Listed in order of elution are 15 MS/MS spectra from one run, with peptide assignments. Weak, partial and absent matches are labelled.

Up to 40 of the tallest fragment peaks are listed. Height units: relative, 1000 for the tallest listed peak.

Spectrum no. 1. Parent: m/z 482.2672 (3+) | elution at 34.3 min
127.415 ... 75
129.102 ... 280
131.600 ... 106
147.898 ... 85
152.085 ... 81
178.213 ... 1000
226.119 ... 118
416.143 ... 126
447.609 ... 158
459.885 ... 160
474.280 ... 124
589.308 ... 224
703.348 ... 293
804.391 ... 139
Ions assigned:
* 474.280 = y_3
* 589.308 = y_4
* 703.348 = y_5
* 804.391 = y_6
Candidate peptides:
1) ANKITITNDK[+114.0429]GR	90%

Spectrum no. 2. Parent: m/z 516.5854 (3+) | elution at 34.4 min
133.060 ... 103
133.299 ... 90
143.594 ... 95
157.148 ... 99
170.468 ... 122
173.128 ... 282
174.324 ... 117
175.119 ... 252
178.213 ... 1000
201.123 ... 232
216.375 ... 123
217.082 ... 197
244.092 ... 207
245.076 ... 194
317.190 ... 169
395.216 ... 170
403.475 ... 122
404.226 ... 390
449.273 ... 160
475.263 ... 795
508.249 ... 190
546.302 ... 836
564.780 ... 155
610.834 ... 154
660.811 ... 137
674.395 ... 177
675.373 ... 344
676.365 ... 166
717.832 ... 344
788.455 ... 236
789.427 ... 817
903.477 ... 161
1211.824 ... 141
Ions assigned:
* 175.119 = y_1
* 317.190 = y_3
* 404.226 = y_4
* 475.263 = y_5
* 546.302 = y_6
* 717.832 = y_13++
* 201.123 = b_2
* 173.128 = a_2
* 244.092 = int(DQ)
Candidate peptides:
1) LSSDQNDK[+114.0429]AASAAR	99%

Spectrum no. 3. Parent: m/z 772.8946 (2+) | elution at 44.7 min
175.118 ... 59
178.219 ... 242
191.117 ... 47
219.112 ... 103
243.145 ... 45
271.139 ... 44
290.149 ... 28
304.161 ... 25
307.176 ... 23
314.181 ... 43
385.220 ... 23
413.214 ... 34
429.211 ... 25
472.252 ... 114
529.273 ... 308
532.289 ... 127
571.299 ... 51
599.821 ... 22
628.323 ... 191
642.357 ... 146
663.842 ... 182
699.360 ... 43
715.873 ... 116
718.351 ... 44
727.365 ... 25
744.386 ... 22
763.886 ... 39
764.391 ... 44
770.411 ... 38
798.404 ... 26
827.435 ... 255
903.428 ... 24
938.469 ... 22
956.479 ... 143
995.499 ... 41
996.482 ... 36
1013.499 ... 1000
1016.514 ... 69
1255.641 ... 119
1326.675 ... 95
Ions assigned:
* 175.118 = y_1
* 304.161 = y_2
* 472.252 = y_4
* 529.273 = y_5
* 642.357 = y_6
* 770.411 = y_7
* 827.435 = y_8
* 956.479 = y_9
* 1013.499 = y_10
* 1255.641 = y_11
* 628.323 = y_11++
* 1326.675 = y_12
* 663.842 = y_12++
* 699.360 = y_13++
* 219.112 = b_2
* 290.149 = b_3
* 532.289 = b_4
* 718.351 = b_6
* 903.428 = b_8
* 1016.514 = b_9
* 938.469 = y_9-H2O
* 995.499 = y_10-H2O
* 996.482 = y_10-NH3
* 571.299 = b_5-H2O
* 191.117 = a_2
* 763.886 = parent-H2O++
* 314.181 = int(AK[+114.0429])
* 385.220 = int(AAK[+114.0429])
* 429.211 = int(K[+114.0429]GE)
* 764.391 = parent-H2O++ 13C
Candidate peptides:
1) FAAK[+114.0429]GEGQLGPAER	99%

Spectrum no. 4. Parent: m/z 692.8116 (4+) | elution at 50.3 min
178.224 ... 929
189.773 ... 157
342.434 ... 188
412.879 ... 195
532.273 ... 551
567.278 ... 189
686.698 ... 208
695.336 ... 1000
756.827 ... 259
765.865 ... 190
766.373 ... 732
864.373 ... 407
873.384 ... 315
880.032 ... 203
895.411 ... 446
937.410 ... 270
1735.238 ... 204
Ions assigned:
* 532.273 = y_4
* 695.336 = y_5
* 766.373 = y_6
* 895.411 = y_7
* 873.384 = b_14++
* 937.410 = b_15++
* 756.827 = b_12-NH3++
* 864.373 = b_14-H2O++
Candidate peptides:
1) QK[+114.0429]TQEEGEERAESEQEAYLRED	60%

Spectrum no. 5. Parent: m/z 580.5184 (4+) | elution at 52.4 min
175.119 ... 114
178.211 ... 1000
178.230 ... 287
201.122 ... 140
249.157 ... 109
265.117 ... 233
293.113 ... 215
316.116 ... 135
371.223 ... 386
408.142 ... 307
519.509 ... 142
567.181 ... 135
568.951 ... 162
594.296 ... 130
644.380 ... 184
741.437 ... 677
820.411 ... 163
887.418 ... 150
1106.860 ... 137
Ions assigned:
* 175.119 = y_1
* 644.380 = y_4
* 741.437 = y_5
* 371.223 = y_5++
* 293.113 = b_2
* 408.142 = b_3
* 265.117 = a_2
Candidate peptides:
1) YEDIC[+57.0215]PSTHNM[+15.9949]DVPNIK[+114.0429]R	90%

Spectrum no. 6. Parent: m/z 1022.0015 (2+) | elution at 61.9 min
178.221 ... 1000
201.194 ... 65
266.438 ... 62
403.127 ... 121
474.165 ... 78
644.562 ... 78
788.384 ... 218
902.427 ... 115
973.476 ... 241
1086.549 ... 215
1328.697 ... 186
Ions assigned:
* 788.384 = y_8
* 902.427 = y_9
* 973.476 = y_10
* 1086.549 = y_11
* 1328.697 = y_12
* 403.127 = b_4
* 474.165 = b_5
Candidate peptides:
1) [-17.0265]-QM[+15.9949]SGAQIK[+114.0429]IANPVEGSSGR	90%

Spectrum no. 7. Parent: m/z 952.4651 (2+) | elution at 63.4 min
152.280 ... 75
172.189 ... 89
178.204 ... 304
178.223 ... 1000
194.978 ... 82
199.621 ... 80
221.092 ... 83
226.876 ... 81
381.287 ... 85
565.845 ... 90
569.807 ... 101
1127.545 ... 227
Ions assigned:
* 1127.545 = y_9
* 221.092 = b_2
Candidate peptides:
1) GYVQSK[+114.0429]EMIDIYSTR	60%

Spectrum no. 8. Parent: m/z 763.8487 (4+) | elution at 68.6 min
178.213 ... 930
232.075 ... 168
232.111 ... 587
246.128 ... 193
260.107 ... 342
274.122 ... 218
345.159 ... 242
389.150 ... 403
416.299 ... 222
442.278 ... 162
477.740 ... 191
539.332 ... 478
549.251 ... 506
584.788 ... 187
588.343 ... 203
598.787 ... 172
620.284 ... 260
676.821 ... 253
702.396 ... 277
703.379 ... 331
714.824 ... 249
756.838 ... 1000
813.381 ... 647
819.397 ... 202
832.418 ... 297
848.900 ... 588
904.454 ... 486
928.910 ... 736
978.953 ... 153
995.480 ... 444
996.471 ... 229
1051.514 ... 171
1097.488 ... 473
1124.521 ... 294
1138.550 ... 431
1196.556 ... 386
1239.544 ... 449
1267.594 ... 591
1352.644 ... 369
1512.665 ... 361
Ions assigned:
* 416.299 = y_3
* 588.343 = y_5
* 703.379 = y_6
* 832.418 = y_7
* 995.480 = y_8
* 1124.521 = y_9
* 1239.544 = y_10
* 620.284 = y_10++
* 1352.644 = y_11
* 676.821 = y_11++
* 1512.665 = y_12
* 756.838 = y_12++
* 813.381 = y_13++
* 848.900 = y_14++
* 928.910 = y_15++
* 819.397 = b_6
* 1097.488 = b_8
* 549.251 = b_8++
* 1196.556 = b_9
* 598.787 = b_9++
* 232.075 = int(C[+57.0215]A)
* 232.111 = int(VC[+57.0215]-CO)
* 246.128 = int(IC[+57.0215]-CO)
* 260.107 = int(VC[+57.0215])
* 274.122 = int(IC[+57.0215])
* 345.159 = int(C[+57.0215]AI)
* 389.150 = int(C[+57.0215]LD)
Candidate peptides:
1) FK[+114.0429]KGDEYDVC[+57.0215]AIC[+57.0215]LDEYEDGDKLR	50%
2) FKK[+114.0429]GDEYDVC[+57.0215]AIC[+57.0215]LDEYEDGDKLR	50%

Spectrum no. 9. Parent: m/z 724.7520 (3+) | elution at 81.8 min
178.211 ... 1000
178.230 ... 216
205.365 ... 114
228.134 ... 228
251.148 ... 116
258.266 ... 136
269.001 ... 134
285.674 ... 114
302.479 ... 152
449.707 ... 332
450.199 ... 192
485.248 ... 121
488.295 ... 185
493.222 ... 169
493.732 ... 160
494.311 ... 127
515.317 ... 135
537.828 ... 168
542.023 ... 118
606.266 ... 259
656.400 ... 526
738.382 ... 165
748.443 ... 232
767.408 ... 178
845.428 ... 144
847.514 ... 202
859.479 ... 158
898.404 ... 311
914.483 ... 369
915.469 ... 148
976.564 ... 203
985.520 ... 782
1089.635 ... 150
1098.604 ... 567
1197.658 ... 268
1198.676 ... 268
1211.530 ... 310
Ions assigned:
* 656.400 = y_6
* 914.483 = y_8
* 985.520 = y_9
* 1098.604 = y_10
* 1197.658 = y_11
* 251.148 = b_2
* 748.443 = b_6
* 847.514 = b_7
* 488.295 = b_8++
* 537.828 = b_9++
Candidate peptides:
1) HIGK[+114.0429]VVVQVLAEEPEAVLK	90%

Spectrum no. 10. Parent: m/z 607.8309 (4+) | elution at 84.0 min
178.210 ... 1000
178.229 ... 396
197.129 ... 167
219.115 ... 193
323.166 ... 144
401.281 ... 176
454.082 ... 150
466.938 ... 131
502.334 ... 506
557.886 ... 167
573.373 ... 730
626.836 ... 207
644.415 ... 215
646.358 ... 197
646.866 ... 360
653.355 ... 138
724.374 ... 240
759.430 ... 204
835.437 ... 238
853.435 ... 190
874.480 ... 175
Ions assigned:
* 401.281 = y_3
* 502.334 = y_4
* 573.373 = y_5
* 644.415 = y_6
* 759.430 = y_7
* 724.374 = b_6
* 853.435 = b_7
* 835.437 = b_13++
* 219.115 = a_2
Candidate peptides:
1) M[+15.9949]VINHLEK[+114.0429]LFVTNDAATILR	90%

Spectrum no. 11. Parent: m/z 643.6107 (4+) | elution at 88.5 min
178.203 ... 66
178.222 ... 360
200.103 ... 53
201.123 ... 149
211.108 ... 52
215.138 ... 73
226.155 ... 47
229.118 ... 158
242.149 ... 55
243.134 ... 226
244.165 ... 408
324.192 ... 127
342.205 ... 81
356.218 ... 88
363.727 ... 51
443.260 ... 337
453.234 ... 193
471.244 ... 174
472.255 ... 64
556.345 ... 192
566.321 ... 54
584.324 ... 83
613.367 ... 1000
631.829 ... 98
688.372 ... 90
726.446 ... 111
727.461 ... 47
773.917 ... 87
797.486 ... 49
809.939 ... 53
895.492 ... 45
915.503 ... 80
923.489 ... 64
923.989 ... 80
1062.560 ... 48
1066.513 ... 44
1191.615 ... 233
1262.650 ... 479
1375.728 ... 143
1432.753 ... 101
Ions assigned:
* 244.165 = y_2
* 443.260 = y_4
* 556.345 = y_5
* 613.367 = y_6
* 726.446 = y_7
* 363.727 = y_7++
* 797.486 = y_8
* 229.118 = b_2
* 342.205 = b_3
* 471.244 = b_4
* 584.324 = b_5
* 923.489 = b_15++
* 226.155 = y_2-H2O
* 211.108 = b_2-H2O
* 324.192 = b_3-H2O
* 453.234 = b_4-H2O
* 566.321 = b_5-H2O
* 201.123 = a_2
* 200.103 = int(AQ)
* 215.138 = int(IE-CO)
* 242.149 = int(ALG)
* 243.134 = int(IE)
* 356.218 = int(IEL)
* 923.989 = b_15++ 13C
Candidate peptides:
1) EVIELPVK[+114.0429]HPELFEALGIAQPK	90%

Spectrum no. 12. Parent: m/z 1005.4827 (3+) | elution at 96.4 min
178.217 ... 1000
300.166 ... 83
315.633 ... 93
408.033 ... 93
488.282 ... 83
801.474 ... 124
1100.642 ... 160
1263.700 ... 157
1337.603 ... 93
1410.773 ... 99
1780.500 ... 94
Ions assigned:
* 488.282 = y_4
* 801.474 = y_7
* 1100.642 = y_9
* 1263.700 = y_10
* 1410.773 = y_11
Candidate peptides:
1) KYGETANEC[+57.0215]GEAFFFYGK[+114.0429]SLLELAR	60%

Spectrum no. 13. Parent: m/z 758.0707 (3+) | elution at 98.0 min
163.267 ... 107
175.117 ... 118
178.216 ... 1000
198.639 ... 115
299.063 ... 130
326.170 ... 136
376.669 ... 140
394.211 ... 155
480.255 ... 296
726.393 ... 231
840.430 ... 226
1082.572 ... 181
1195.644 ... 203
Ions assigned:
* 175.117 = y_1
* 480.255 = y_4
* 726.393 = y_6
* 840.430 = y_7
* 1082.572 = y_8
* 1195.644 = y_9
* 326.170 = b_3-H2O
Candidate peptides:
1) LTEQLDTYILK[+114.0429]NFVAFSR	90%

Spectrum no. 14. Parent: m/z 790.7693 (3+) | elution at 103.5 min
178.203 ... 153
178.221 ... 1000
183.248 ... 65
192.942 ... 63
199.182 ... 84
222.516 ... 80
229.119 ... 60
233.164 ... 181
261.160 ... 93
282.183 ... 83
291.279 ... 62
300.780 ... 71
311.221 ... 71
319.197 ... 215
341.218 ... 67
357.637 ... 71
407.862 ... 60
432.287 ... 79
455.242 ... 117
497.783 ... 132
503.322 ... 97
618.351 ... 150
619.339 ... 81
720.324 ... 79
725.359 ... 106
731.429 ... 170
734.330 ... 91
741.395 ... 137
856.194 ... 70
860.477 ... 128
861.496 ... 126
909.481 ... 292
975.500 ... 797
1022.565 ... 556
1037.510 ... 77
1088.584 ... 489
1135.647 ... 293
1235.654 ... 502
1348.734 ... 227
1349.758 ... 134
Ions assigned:
* 319.197 = y_3
* 432.287 = y_4
* 503.322 = y_5
* 618.351 = y_6
* 731.429 = y_7
* 860.477 = y_8
* 975.500 = y_9
* 1088.584 = y_10
* 1235.654 = y_11
* 1348.734 = y_12
* 741.395 = b_6
* 909.481 = b_8
* 455.242 = b_8++
* 1022.565 = b_9
* 1135.647 = b_10
* 229.119 = int(ID)
* 233.164 = int(IF-CO)
* 261.160 = int(IF)
* 282.183 = int(PAI)
Candidate peptides:
1) LAK[+114.0429]ENAPAIIFIDEIDAIATK	99%

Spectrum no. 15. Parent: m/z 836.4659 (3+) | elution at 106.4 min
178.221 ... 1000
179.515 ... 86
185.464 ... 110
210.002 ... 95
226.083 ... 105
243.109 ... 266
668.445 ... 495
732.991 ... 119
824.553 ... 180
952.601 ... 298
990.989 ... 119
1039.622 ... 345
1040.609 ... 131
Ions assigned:
* 668.445 = y_6
* 952.601 = y_10
* 1039.622 = y_11
* 243.109 = b_2
* 226.083 = b_2-NH3
Candidate peptides:
1) NQVEDLLATLEK[+114.0429]SGAGVPAVILR	60%

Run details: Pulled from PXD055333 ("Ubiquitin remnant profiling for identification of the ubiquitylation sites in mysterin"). Origin (species): Homo sapiens. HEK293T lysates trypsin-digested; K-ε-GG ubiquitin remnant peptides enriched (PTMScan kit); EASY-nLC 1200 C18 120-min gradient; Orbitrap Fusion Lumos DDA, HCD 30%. Recorded for this sample: strain: HEK293T; material: cells; genotype: mysterin RZ finger mutant (H4509A) overexpression; extract: K-ε-GG ubiquitin remnant peptide enrichment. The enzyme used for digestion was trypsin. Instrument: Orbitrap Fusion Lumos, HCD.